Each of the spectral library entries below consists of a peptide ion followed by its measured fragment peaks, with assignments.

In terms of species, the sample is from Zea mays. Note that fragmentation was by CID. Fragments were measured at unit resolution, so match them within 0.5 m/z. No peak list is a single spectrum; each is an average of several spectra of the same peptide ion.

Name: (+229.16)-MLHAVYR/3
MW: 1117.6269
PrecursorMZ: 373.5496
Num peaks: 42
110.04 18 imm H
175.19 6 y1
230.30 4
234.87 1
248.31 1
275.40 2
283.25 2
284.41 7
292.23 52
292.88 8
306.13 60 b3++
306.77 9
321.21 4 y2-NH3
323.22 9 y5++
323.99 2
327.92 4
333.20 4
334.29 1
338.28 20 y2
339.32 4
341.74 18 b4++
342.43 3
377.41 3
391.24 4 b5++
391.93 2
414.45 1
435.23 1
437.29 47 y3
438.26 9 y3 iso1
444.97 1
446.22 5
473.13 8
474.37 95 b2
475.35 16 b2 iso1
481.34 2
482.31 2
491.21 2
508.35 100 y4
509.38 21 y4 iso1
611.31 6 b3
612.34 1 b3 iso1
645.35 1
ID confidence: 0.99